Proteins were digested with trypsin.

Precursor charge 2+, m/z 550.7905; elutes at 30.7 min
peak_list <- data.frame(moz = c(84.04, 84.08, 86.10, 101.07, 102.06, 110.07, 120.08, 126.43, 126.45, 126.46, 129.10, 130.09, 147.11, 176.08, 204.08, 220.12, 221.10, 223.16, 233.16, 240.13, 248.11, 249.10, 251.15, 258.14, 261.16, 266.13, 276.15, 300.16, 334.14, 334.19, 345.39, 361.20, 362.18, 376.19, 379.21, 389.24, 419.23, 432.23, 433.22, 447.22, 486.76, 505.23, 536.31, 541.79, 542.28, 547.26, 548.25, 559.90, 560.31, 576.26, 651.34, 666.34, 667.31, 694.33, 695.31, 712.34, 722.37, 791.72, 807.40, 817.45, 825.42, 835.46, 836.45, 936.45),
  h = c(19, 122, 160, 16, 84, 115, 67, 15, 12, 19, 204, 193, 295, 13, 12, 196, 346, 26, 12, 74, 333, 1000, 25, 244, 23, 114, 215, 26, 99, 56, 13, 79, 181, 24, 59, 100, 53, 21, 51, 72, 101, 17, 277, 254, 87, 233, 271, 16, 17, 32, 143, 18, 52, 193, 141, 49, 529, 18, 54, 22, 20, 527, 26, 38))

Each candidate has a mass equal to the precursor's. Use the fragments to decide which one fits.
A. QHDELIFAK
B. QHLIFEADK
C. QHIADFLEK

Option C. Matching b and y ions: 4 for A, 6 for B and 12 for C.

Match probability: 99%
Annotation:
m/z 84.04: imm. E-H2O
m/z 84.08: imm. K-NH3
m/z 86.10: imm. L/I
m/z 101.07: a1
m/z 102.06: imm. E
m/z 110.07: imm. H
m/z 120.08: imm. F
m/z 129.10: y1-H2O
m/z 130.09: y1-NH3
m/z 147.11: y1
m/z 223.16: internal HI-CO
m/z 233.16: internal FL-CO
m/z 248.11: b2-H2O
m/z 249.10: b2-NH3
m/z 251.15: internal HI
m/z 258.14: y2-H2O
m/z 261.16: internal FL
m/z 266.13: b2
m/z 276.15: y2
m/z 300.16: internal IAD
m/z 334.14: internal ADF
m/z 361.20: b3-H2O
m/z 362.18: b3-NH3
m/z 376.19: internal DFL
m/z 379.21: b3
m/z 389.24: y3
m/z 432.23: b4-H2O
m/z 433.22: b4-NH3
m/z 447.22: internal IADF
m/z 486.76: y8++
m/z 536.31: y4
m/z 541.79: parent-H2O++
m/z 542.28: parent-NH3++
m/z 547.26: b5-H2O
m/z 548.25: b5-NH3
m/z 651.34: y5
m/z 694.33: b6-H2O
m/z 695.31: b6-NH3
m/z 712.34: b6
m/z 722.37: y6
m/z 817.45: y7-H2O
m/z 825.42: b7
m/z 835.46: y7
m/z 936.45: b8-H2O